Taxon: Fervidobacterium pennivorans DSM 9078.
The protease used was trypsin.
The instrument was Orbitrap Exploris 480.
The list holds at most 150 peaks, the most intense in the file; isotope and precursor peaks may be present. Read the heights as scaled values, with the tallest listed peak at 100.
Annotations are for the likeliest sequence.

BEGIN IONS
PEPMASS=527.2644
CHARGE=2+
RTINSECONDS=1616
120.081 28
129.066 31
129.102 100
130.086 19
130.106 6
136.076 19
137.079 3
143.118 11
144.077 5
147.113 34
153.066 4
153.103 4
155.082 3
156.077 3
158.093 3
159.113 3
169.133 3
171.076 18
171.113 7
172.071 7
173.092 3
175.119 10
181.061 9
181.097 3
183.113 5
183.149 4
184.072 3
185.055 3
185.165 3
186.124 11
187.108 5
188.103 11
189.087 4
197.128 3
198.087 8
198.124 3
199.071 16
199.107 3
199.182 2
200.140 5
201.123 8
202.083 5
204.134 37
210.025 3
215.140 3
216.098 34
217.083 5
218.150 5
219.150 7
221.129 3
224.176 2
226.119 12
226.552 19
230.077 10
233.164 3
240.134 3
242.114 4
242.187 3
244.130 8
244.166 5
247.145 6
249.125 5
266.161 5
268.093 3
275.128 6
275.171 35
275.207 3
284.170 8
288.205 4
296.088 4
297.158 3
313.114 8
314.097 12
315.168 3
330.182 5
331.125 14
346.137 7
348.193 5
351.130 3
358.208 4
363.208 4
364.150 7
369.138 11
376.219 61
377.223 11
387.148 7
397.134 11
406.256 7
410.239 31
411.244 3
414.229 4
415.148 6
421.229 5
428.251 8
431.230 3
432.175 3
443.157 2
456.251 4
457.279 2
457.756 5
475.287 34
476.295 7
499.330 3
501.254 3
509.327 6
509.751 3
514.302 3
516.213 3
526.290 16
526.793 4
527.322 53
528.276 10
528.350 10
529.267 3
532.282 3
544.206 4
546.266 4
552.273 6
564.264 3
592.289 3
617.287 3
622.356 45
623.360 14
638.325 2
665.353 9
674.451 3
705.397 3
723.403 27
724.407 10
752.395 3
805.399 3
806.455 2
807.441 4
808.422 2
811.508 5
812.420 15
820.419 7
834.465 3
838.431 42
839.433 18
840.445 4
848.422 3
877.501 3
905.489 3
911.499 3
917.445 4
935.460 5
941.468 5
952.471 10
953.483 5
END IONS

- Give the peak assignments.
  F immonium (120.081), int. AG (129.066), y1-H2O (129.102), y1-NH3 (130.086), y1-H2O 13C (130.106), y1 (147.113), int. TA-H2O (155.082), int. TA (173.092), int. VT-H2O (183.113), y2-H2O (186.124), y2-NH3 (187.108), a2 (188.103), int. DT-CO (189.087), b2-H2O (198.087), b2-NH3 (199.071), int. VT (201.123), int. ND-CO (202.083), y2 (204.134), b2 (216.098), int. DT (217.083), int. FV-CO (219.150), int. TF-CO (221.129), int. ND (230.077), int. FV (247.145), int. TF (249.125), y3 (275.171), b3-H2O (313.114), b3-NH3 (314.097), int. TFV-H2O (330.182), b3 (331.125), int. DTF-H2O (346.137), int. TFV (348.193), y4-H2O (358.208), int. DTF (364.150), y4 (376.219), y4 13C (377.223), b4-NH3 (415.148), b4 (432.175), y5-H2O (457.279), y5 (475.287), y5 13C (476.295), y6 (622.356), y6 13C (623.360), y7-H2O (705.397), y7 (723.403), y7 13C (724.407), y8-H2O (820.419), y8 (838.431), y8 13C (839.433), y9 (952.471), y9 13C (953.483)

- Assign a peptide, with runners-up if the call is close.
  TNDTFVTAGK
Confidence: confident

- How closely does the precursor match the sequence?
  Against the calculated m/z of 527.2642, the error is +0.4 ppm.

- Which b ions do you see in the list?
  b2, b3 and b4.